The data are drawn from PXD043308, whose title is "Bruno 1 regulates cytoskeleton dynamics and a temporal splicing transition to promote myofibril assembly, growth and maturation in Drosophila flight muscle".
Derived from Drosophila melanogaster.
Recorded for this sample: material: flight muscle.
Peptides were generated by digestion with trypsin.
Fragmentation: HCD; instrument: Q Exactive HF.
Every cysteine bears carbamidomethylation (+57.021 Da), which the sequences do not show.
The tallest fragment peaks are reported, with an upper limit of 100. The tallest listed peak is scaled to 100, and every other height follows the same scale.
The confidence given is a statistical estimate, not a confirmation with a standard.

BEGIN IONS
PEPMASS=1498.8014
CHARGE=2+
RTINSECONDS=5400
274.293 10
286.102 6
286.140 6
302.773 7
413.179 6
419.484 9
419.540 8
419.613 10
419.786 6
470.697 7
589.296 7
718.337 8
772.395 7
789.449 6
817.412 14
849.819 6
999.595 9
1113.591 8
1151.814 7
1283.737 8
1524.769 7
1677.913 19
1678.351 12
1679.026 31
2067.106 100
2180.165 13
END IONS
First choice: AFADALEVIPSTLAENAGLNPIATVTELR
Posterior probability: 90%
Elemental formula: C133H218N34O44
Monoisotopic mass: 2995.5866 Da
Intensity explained: 51%
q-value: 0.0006
Organism: Drosophila melanogaster
Neutral mass: 2995.588 Da
Residues the ladder does not order: A1-L6, P10-A17, G18-N20, P21-I22, A23-R29
Assignments:
286.140 internal PST
589.296 b6
718.337 b7
789.449 y7
817.412 b8
999.595 y9
1283.737 y12
2067.106 y20
2180.165 y21